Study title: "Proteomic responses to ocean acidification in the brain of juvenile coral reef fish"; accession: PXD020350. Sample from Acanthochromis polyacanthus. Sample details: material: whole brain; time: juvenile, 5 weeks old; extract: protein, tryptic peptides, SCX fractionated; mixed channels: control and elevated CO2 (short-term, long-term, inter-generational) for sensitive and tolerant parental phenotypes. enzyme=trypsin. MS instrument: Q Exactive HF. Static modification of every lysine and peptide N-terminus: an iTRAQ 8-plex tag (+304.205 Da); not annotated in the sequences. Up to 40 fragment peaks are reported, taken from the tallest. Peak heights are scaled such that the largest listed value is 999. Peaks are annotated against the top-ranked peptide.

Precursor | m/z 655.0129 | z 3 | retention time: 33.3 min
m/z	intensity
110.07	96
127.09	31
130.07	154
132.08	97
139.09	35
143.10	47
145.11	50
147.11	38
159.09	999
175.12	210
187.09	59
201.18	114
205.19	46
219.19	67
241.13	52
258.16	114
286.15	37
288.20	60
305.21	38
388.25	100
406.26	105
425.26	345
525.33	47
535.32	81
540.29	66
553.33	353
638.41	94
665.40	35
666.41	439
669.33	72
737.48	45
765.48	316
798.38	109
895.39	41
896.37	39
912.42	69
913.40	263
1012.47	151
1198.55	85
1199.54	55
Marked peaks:
- 110.07: imm H
- 159.09: imm W
- 175.12: y(1)
- 258.16: int(VW-CO)
- 286.15: int(VW)
- 288.20: y(2)
- 406.26: b(1)
- 425.26: y(3)
- 525.33: a(2)
- 535.32: b(2)-H2O
- 540.29: y(4)
- 553.33: b(2)
- 638.41: a(3)
- 666.41: b(3)
- 669.33: y(5)
- 737.48: a(4)
- 765.48: b(4)
- 798.38: y(6)
- 895.39: y(7)-H2O
- 896.37: y(7)-NH3
- 913.40: y(7)
- 1012.47: y(8)
- 1198.55: y(9)
Top hit: TFLVWVN(+0.98)EEDHLR (confidence 0.99)
Modifications: deamidation on N7
Molecular formula: C83[13C]7H135N22[15N]O26
Matched intensity: 79%
Backbone bonds with an ion: 12 of 12
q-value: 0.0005
Neutral mass: 1962.017 Da
Order not fixed by the main ion series: none